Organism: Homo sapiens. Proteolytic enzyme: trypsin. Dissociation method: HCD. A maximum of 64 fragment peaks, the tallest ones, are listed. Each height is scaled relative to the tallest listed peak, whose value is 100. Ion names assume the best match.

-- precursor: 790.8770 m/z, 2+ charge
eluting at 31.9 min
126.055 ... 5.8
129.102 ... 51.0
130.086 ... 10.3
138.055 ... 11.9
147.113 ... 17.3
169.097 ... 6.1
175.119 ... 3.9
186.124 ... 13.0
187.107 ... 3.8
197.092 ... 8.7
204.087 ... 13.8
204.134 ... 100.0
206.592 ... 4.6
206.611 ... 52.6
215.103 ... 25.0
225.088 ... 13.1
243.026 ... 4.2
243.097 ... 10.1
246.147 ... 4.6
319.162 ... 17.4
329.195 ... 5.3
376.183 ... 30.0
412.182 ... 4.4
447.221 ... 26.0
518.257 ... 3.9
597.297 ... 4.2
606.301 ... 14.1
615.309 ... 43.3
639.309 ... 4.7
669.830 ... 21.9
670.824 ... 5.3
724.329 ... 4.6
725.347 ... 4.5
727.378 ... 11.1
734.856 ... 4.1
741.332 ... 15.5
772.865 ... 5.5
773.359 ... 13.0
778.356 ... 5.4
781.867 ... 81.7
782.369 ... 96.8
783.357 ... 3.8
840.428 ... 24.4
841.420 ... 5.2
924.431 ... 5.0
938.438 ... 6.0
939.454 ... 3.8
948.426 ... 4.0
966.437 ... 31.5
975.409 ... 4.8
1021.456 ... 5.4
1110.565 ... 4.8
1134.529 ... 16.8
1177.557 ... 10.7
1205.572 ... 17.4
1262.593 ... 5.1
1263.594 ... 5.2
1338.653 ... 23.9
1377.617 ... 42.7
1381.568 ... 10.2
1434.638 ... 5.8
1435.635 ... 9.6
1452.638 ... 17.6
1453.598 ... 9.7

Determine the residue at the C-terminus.
Residue: lysine (K).

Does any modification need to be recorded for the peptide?
Yes, modified as follows: acetylation on the N-terminus.

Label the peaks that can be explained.
147.11  y1 +K
204.13  y2 +G
319.16  y3 +D
376.18  y4 +G
447.22  y5 +A
518.26  y6 +A
615.31  y7 +P
840.43  y10 +PGA
1110.57  y13 +GGR
1338.65  y17
669.83  y17^2
243.10  b2 +(+42.01)-AE
741.33  b9
966.44  b12 +PGA
1134.53  b14 +PA
1205.57  b15 +A
1262.59  b16 +G
1377.62  b17 +D
1434.64  b18 +G
129.10  y1-H2O
130.09  y1-NH3
186.12  y2-H2O
187.11  y2-NH3
597.30  y7-H2O
225.09  b2-H2O
948.43  b12-H2O
215.10  a2
781.87  precursor-H2O^2
782.37  precursor-NH3^2
169.10  AP internal
412.18  PAAGD internal
1263.59  b16 M+1
1435.64  b18 M+1

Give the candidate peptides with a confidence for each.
{"(+42.01)-AEGGGGGGRPGAPAAGDGK": "high"}

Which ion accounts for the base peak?
The signal at m/z 204.134 is annotated y2: the last 2 residues (GK), charge 1+.

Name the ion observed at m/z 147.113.
Ion y1 is the peak at m/z 147.113: the last residue (K), charge 1+.

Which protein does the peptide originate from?
Heterogeneous nuclear ribonucleoprotein U (HNRNPU, Q00839), residues 216 to 234.